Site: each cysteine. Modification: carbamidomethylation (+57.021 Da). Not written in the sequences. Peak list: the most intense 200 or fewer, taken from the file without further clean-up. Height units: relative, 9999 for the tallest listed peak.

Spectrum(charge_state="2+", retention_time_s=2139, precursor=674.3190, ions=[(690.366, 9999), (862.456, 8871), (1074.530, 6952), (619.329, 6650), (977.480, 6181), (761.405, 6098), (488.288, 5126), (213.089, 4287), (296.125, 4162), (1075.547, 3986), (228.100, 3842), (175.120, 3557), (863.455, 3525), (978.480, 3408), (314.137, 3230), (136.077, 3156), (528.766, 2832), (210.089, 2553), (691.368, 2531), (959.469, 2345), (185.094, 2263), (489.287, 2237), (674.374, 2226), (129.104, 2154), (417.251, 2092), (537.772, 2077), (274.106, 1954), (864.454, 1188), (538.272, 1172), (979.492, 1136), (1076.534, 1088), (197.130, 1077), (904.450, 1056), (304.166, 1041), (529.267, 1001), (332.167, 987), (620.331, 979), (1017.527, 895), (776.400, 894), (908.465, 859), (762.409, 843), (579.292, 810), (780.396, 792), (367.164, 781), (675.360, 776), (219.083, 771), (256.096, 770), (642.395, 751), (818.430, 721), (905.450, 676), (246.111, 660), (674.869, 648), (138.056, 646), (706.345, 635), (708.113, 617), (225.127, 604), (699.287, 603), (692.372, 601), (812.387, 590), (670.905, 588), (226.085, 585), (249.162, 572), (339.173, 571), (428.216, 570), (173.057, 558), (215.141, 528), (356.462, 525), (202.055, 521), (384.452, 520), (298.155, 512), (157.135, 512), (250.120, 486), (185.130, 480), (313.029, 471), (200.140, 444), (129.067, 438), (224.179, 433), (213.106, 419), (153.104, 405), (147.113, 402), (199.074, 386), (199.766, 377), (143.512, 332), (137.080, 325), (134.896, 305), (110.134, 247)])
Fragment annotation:
175.120,y1
304.166,y2
417.251,y3
488.288,y4
619.329,y5
690.366,y6
761.405,y7
862.456,y8
977.480,y9
1074.530,y10
537.772,y10++
173.057,b2
274.106,b3
959.469,y9-H2O
528.766,y10-H2O++
579.292,y11-H2O++
256.096,b3-H2O
246.111,a3
157.135,internal-AL-CO
185.094,internal-PD-CO
185.130,internal-AL
213.089,internal-PD
296.125,internal-TPD-H2O
314.137,internal-TPD
489.287,y4 isotope
529.267,y10-H2O++ isotope
538.272,y10++ isotope
620.331,y5 isotope
691.368,y6 isotope
692.372,y6 2nd isotope
762.409,y7 isotope
863.455,y8 isotope
864.454,y8 2nd isotope
978.480,y9 isotope
979.492,y9 2nd isotope
Peptide call: N(+0.98)GTPDTAAMALER [99%]
Modifications: deamidation on N1
Chemical formula: C54H90N16O22S
Calculated monoisotopic mass: 1346.6136 Da
Error: +7.3 ppm
Explained intensity: 69%
Organism: Homo sapiens
Observed mass: 1346.623 Da

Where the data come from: The sample derives from Homo sapiens. Precursors were fragmented using HCD.